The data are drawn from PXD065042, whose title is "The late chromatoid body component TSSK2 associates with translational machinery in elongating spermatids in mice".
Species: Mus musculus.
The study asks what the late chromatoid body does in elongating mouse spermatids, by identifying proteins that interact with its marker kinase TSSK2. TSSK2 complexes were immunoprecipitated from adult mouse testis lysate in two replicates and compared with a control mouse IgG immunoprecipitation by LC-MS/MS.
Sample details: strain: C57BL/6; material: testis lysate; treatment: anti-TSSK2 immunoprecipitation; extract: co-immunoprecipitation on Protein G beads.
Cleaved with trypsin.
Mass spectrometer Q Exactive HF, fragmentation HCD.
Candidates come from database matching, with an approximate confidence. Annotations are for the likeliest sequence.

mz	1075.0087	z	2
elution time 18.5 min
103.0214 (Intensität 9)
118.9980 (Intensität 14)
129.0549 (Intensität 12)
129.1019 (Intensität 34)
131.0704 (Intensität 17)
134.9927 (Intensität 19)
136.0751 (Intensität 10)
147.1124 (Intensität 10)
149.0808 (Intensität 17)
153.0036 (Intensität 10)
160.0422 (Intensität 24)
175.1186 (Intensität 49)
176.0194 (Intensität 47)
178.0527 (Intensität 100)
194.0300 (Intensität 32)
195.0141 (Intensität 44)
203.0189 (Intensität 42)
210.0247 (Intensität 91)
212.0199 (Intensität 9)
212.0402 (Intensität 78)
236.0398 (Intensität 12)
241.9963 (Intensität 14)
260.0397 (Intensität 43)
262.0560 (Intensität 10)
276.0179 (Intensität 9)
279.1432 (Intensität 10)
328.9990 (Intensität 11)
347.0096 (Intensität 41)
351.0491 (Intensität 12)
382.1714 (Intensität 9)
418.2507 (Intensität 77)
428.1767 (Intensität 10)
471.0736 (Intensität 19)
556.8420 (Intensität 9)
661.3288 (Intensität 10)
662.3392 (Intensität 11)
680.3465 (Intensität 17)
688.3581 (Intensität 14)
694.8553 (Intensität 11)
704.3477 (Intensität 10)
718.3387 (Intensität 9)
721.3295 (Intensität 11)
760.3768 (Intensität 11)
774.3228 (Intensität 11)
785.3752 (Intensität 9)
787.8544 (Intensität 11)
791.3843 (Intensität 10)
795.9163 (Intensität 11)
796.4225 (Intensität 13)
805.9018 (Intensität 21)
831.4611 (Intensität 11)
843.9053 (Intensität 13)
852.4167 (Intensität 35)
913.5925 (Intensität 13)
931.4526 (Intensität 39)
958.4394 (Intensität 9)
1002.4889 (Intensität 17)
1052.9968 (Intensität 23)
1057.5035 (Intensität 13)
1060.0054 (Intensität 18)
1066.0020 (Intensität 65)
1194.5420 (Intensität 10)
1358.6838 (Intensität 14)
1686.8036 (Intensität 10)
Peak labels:
ion	m/z
y1	175.1186
y3	418.2507
y5	680.3465
y14²⁺	760.3768
y16²⁺	852.4167
y18²⁺	931.4526
b9	774.3228
y5-H2O	662.3392
y6-H2O	791.3843
y8-NH3	1002.4889
y16-NH3	1686.8036
y16-NH3²⁺	843.9053
b5-H2O	428.1767
precursor-H2O²⁺	1066.0020
Sequences that fit:
1. ASESAPSGSPSATPLEFDSRR (prob. 90%)
Calculated monoisotopic mass: 2148.0083 Da | Precursor error: -2.6 ppm | Cleavages seen: 7 of 20 | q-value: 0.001